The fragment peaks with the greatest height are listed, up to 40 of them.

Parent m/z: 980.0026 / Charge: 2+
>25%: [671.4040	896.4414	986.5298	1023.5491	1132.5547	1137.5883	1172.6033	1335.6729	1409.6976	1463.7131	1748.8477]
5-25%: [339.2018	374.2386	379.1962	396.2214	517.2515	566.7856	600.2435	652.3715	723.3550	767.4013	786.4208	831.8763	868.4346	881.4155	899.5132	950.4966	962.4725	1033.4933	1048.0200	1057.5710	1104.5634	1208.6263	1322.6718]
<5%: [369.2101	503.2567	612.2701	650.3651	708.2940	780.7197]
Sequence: VEGPLQYDASIDPSIAGVK, 90%
Elemental formula: C87H139N21O30
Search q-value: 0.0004
Residues whose order the peaks leave open: V1-L5, P13-I15, A16-K19
Peak labels: y4 374.2386; y7 +PSI 671.4040; y8 +D 786.4208; y9 +I 899.5132; y10 +S 986.5298; y11 +A 1057.5710; y12 +D 1172.6033; y13 +Y 1335.6729; y14 +Q 1463.7131; y14-H2O^2+ 723.3550; int. PLQ 339.2018; int. PSIA 369.2101; int. GPLQ 396.2214

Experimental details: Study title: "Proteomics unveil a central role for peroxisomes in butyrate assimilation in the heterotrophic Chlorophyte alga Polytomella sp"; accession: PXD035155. Sample organism: Polytomella sp. SAG 198.80. Total cell proteins stacked in 12% SDS-PAGE, in-gel trypsin digestion; nanoLC-MS/MS on Ultimate 3000 RSLCnano with C18 column (80 min gradient) and Q Exactive HF; label-free MS1 quantification. Experimental condition: strain: SAG 198.80; material: cells; medium: HAP medium with acetate (1 gC/L); time: exponential growth phase. Enzyme: trypsin. What were the spectra measured on? Q Exactive HF.